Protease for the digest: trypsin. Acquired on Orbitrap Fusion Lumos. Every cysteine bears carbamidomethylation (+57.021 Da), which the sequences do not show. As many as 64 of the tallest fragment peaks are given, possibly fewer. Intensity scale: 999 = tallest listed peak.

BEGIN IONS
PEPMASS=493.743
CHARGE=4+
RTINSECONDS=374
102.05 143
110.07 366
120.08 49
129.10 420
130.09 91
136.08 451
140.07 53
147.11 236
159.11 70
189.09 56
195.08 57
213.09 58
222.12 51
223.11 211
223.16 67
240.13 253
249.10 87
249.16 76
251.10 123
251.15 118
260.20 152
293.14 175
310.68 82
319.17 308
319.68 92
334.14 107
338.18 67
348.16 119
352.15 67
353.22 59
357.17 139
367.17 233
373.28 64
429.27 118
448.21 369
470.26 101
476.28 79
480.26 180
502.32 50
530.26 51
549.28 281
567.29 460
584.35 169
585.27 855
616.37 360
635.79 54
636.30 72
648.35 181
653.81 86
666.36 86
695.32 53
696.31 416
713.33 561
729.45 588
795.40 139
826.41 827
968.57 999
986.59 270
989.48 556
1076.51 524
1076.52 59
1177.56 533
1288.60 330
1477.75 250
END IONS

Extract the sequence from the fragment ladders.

The precursor ion (m/z 493.743, charge 4+) has a neutral mass of 1970.943 Da.

y series, read from the C-terminus, beginning at water plus a proton (19.018):
y 319.17: +300.15 = a gap of unknown composition
y 448.21: +129.04 = E
y 585.27: +137.06 = H
y 713.33: +128.06 = Q
y 826.41: +113.08 = L/I
y 989.48: +163.07 = Y
y 1076.51: +87.03 = S
y 1177.56: +101.05 = T
From: last y ion; to: whole peptide (MH+); difference: 794.39 = a gap of unknown composition

Here is the b series, read from the N-terminus and starting from a proton (1.007):
b 367.17: +366.16 = a gap of unknown composition
b 480.26: +113.09 = L/I
b 567.29: +87.03 = S
b 666.36: +99.07 = V
b 795.40: +129.04 = E

Combined: <366.16>LSVETSYLQHE<300.15>. These steps give only the mass of each gap. Leu and Ile weigh the same, so both are written L.

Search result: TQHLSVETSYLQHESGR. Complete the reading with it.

Gap 366.16 -> TQH (366.165)
Gap 300.15 -> SGR (300.155)
Calculated mass 1970.945 Da; observed 1970.943 Da.

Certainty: 99%
Fragment matches: [(102.05, "E immonium"), (110.07, "H immonium"), (136.08, "Y immonium"), (189.09, "int TS"), (213.09, "b2-NH3"), (223.11, "int SY-CO"), (223.16, "int HL-CO"), (251.10, "int SY"), (251.15, "int HL"), (293.14, "y5²⁺"), (319.17, "y3"), (334.14, "int TSY-H2O"), (338.18, "int HLS"), (348.16, "y6-H2O²⁺"), (352.15, "int TSY"), (357.17, "y6²⁺"), (367.17, "b3"), (448.21, "y4"), (480.26, "b4"), (549.28, "b5-H2O"), (567.29, "b5"), (585.27, "y5"), (648.35, "b6-H2O"), (653.81, "y11²⁺"), (666.36, "b6"), (695.32, "y6-H2O"), (696.31, "y6-NH3"), (713.33, "y6"), (795.40, "b7"), (826.41, "y7"), (989.48, "y8"), (1076.51, "y9"), (1177.56, "y10"), (1288.60, "y11-H2O")]